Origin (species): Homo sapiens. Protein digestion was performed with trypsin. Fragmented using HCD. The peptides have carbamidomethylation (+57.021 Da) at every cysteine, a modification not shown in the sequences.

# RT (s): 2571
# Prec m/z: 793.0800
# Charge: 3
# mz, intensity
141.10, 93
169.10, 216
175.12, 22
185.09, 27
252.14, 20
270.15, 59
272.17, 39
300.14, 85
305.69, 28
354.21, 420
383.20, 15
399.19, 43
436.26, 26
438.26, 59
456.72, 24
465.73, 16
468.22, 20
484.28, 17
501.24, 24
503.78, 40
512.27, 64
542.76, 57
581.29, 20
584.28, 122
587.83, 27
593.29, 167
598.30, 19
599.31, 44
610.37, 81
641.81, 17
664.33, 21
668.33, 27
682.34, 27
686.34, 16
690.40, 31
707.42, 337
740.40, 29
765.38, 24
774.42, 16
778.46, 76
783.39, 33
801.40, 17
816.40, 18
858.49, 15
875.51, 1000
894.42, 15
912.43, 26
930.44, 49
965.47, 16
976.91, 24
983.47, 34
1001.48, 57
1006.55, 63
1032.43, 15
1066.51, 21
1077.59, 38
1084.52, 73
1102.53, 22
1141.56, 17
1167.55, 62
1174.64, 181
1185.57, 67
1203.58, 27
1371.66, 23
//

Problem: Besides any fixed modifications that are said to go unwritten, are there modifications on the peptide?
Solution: No, there is none to report.

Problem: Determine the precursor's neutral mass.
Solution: First m/z − 1.00728, then × 3: 2376.218 Da.

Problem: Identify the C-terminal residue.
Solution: Arginine [R].

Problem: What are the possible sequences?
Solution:
#1 PATELSTTEATTPAMPAPPLQPR, probability 99%

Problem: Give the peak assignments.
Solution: y(8) 875.51, y(6)++ 354.21, y(6) 707.42, b(2) 169.10, y(11) 1174.64, a(2) 141.10, int(PAM) 300.14, y(5) 610.37, y(7) 778.46, b(11)-H2O 1084.52, b(12)-H2O 1185.57, b(5) 512.27, y(9) 1006.55, y(8)++ 438.26, b(3) 270.15, b(10) 1001.48, b(9) 930.44, b(6) 599.31, b(4) 399.19, y(9)++ 503.78, y(2) 272.17, y(10) 1077.59, b(10)-H2O 983.47, b(8)-H2O 783.39, y(6)-NH3 690.40, y(5)++ 305.69, b(12) 1203.58, b(7)-H2O 682.34, y(11)++ 587.83, b(9)-H2O 912.43, int(PPLQ) 436.26, b(14) 1371.66, b(11) 1102.53, y(1) 175.12, b(6)-H2O 581.29, b(3)-H2O 252.14, a(5) 484.28, b(8) 801.40, y(8)-NH3 858.49

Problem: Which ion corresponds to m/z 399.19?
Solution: m/z 399.19 is labelled b(4), which refers to the first 4 residues (PATE), charge 1+.

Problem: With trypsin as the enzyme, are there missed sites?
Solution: Count: 0.

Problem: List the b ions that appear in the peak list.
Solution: b2, b3, b4, b5, b6, b8, b9, b10, b11, b12 and b14.